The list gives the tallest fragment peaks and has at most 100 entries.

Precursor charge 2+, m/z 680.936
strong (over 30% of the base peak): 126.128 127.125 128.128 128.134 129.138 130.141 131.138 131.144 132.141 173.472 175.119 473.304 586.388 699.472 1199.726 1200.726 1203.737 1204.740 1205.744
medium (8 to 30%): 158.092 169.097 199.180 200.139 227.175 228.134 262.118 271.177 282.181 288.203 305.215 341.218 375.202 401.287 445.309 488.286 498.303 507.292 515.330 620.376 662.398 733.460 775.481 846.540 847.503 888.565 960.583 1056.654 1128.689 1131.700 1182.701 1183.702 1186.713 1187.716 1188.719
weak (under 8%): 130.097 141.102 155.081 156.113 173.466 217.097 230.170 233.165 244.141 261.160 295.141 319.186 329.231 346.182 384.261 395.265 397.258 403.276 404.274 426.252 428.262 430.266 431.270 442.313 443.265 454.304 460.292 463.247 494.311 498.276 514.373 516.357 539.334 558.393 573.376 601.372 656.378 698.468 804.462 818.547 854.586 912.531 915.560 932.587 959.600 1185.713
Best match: (itraq8)-AMLINLILR
Confidence in the match: 90%
Runners-up: none found
Modified residues: an iTRAQ 8-plex tag on the N-terminus
Calculated monoisotopic mass: 1359.8579 Da
Explained intensity: 14%
Backbone bonds with an ion: 7 of 8
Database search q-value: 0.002
From protein: 26S proteasome regulatory subunit RPN3 (RPN3, P40016)
Residues: 231-239
Organism: Saccharomyces cerevisiae
What each peak is: {"175.119": "y1", "288.203": "y2", "401.287": "y3", "514.373": "y4", "854.586": "y7", "507.292": "b2", "620.376": "b3", "733.460": "b4", "847.503": "b5", "960.583": "b6", "158.092": "y1-NH3", "271.177": "y2-NH3", "384.261": "y3-NH3", "1056.654": "b7-NH3", "932.587": "a6", "305.215": "tag ion"}
Apparently also in the isolation window: (itraq8)-PALLFNLIR, 2+, precursor 680.93. Ions: b2 473.304, y4 515.330, b3 586.388, y5 662.398, b4 699.472, y6 775.481, b5 846.540, y7 888.565, y8 959.600

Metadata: Origin (species): Saccharomyces cerevisiae. Protease used: trypsin. Fragmentation type: HCD.